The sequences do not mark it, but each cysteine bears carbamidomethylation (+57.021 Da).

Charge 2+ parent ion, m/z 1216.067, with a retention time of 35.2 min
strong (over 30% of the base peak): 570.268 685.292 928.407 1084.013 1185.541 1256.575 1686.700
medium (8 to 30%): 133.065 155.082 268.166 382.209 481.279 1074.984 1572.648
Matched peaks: 1084.01 = y21 2+; 928.41 = y8; 570.27 = y4; 685.29 = y5; 1185.54 = y11; 1256.58 = y12; 1686.70 = y16; 1074.98 = y21-H2O 2+; 155.08 = PG internal
Best match: YTPGLNVNSNDASGLSGVDYTMR
Certainty: 90%
Bonds covered: 7 of 22; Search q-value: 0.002; Measured neutral mass: 2430.119 Da

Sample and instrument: Peptides were generated by digestion with trypsin. Setup: Q Exactive, HCD.